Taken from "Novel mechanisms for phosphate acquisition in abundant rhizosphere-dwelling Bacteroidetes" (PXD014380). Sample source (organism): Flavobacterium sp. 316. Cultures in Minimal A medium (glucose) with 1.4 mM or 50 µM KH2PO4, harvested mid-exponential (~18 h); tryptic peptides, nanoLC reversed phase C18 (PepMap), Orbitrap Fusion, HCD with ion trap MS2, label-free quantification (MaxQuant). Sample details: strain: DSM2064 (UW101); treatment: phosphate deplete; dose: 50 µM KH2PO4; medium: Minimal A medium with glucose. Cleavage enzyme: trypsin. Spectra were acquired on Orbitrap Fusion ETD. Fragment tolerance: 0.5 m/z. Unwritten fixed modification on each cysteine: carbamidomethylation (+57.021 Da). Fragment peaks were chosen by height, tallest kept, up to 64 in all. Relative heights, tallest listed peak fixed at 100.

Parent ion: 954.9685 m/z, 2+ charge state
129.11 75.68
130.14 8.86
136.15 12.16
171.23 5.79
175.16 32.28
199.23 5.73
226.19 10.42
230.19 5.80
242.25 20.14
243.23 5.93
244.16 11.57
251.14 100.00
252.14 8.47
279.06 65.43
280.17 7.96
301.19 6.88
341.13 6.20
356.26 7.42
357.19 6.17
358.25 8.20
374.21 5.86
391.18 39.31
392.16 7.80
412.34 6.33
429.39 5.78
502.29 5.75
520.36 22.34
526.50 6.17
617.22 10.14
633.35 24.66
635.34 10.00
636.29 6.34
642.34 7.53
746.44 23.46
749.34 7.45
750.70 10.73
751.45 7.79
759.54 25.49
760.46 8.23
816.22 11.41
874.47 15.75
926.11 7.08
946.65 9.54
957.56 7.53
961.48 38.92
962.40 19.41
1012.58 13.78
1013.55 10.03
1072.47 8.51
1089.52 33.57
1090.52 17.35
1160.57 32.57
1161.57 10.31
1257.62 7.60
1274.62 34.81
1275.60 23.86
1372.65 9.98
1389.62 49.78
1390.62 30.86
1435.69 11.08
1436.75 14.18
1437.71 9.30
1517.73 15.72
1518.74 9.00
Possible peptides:
1. DYIKDNAQSQLLESER - very high, 99%
Mods: none
Chemical formula: C80H129N23O31
Calculated monoisotopic mass: 1907.9225 Da
Bond coverage: 12 of 15
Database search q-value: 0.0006
Observed mass: 1907.922 Da
Stretches of unproven order: D1-Y2, L12-E13, S14-E15
Annotation:
129.11 75.68 ?
130.14 8.86 ?
136.15 12.16 imm. Y
171.23 5.79 ?
175.16 32.28 y1
199.23 5.73 ?
226.19 10.42 ?
230.19 5.80 ?
242.25 20.14 ?
243.23 5.93 ?
244.16 11.57 ?
251.14 100.00 a2
252.14 8.47 ?
279.06 65.43 b2
280.17 7.96 ?
301.19 6.88 ?
341.13 6.20 ?
356.26 7.42 ?
357.19 6.17 ?
358.25 8.20 ?
374.21 5.86 ?
391.18 39.31 y3
392.16 7.80 b3
412.34 6.33 ?
429.39 5.78 ?
502.29 5.75 ?
520.36 22.34 b4 or y4
526.50 6.17 ?
617.22 10.14 b5-H2O
633.35 24.66 y5
635.34 10.00 b5
636.29 6.34 ?
642.34 7.53 ?
746.44 23.46 y6
749.34 7.45 b6
750.70 10.73 ?
751.45 7.79 ?
759.54 25.49 y13²⁺
760.46 8.23 ?
816.22 11.41 y14²⁺
874.47 15.75 y7
926.11 7.08 ?
946.65 9.54 ?
957.56 7.53 ?
961.48 38.92 y8
962.40 19.41 y8 M+1
1012.58 13.78 ?
1013.55 10.03 ?
1072.47 8.51 y9-NH3
1089.52 33.57 y9
1090.52 17.35 y9 M+1
1160.57 32.57 y10
1161.57 10.31 y10 M+1
1257.62 7.60 y11-NH3
1274.62 34.81 y11
1275.60 23.86 y11 M+1
1372.65 9.98 b12-NH3 or y12-NH3
1389.62 49.78 y12
1390.62 30.86 y12 M+1
1435.69 11.08 ?
1436.75 14.18 ?
1437.71 9.30 ?
1517.73 15.72 y13
1518.74 9.00 b13